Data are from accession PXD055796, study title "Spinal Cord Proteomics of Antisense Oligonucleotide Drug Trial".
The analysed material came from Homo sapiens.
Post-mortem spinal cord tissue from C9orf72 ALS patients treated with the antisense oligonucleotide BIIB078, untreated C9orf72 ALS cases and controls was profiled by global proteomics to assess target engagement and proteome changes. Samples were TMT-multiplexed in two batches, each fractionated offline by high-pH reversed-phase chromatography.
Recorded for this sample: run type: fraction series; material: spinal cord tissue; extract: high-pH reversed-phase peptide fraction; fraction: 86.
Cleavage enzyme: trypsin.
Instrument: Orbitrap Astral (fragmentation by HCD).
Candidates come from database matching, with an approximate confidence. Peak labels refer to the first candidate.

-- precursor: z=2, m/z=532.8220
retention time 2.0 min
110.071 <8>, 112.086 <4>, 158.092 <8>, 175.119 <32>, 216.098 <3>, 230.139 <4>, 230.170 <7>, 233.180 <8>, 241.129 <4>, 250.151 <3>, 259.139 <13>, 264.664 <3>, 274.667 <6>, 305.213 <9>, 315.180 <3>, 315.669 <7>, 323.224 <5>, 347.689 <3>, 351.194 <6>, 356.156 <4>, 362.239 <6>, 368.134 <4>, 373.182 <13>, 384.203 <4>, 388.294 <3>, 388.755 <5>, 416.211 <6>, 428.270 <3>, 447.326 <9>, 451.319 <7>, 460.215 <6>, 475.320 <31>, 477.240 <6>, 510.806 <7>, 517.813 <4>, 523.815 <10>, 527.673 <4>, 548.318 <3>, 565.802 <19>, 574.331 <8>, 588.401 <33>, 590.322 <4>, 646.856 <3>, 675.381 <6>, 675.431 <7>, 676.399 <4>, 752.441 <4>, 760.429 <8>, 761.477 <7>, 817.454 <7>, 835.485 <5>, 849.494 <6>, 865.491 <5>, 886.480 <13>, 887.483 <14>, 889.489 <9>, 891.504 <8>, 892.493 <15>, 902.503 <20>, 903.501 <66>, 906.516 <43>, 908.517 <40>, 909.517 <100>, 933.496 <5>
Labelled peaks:
- y1 +R, 175.119
- y4 +SNT, 477.240
- y5 +I, 590.322
- b1 +(tmtpro)-G, 362.239
- b2 +I, 475.320
- b3 +I, 588.401
- b4 +S, 675.431
- y1-17, 158.092
- y2-17, 259.139
- y3-17, 373.182
- y4-17, 460.215
- a2, 447.326
- precursor-18^2, 523.815
- int. ISNT, 416.211
- imm(R-17), 112.086
- cleaved tag, 305.213
Peptide: (tmtpro)-GIISNTR
ID confidence: 98%
Elemental formula: C39[13C]7H82N12[15N]2O14 | Calculated mass: 1063.6310 Da | Precursor mass error: -1.5 ppm | Share of listed intensity explained: 27% | Residues whose order the peaks leave open: N5-T6